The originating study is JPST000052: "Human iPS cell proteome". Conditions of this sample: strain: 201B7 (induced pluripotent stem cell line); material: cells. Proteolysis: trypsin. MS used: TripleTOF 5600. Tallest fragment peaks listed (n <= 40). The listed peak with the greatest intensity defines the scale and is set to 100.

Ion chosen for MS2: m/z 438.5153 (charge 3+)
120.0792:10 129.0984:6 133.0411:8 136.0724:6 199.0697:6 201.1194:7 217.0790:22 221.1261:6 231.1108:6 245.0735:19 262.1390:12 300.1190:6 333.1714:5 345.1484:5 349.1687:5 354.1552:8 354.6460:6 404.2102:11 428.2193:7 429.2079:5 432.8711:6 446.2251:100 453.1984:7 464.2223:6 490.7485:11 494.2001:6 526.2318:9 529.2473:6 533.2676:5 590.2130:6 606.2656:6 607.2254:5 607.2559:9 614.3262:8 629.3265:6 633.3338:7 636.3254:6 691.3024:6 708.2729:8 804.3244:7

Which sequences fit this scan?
{"DEFTNTC[Carbamidomethyl]PSDK": "firm, 99%"}

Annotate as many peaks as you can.
120.0792,F immonium
133.0411,C(cam) immonium
217.0790,a2
245.0735,b2
262.1390,y2
300.1190,int(PSD)
345.1484,y6-H2O 2+
349.1687,y3
354.1552,y6 2+
428.2193,y4-H2O
446.2251,y4
526.2318,y9-H2O 2+
590.2130,b5-NH3
606.2656,y5
607.2254,b5
708.2729,b6
804.3244,y7-NH3

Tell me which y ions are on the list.
y2, y3, y4, y5 and y6.

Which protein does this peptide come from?
Chloride intracellular channel protein 4 (CLIC4, Q9Y696), residues 228 to 238.

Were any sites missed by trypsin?
Zero.

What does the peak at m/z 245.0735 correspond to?
The peak at m/z 245.0735 is the ion b2, which here means the first 2 residues (DE), charge 1+.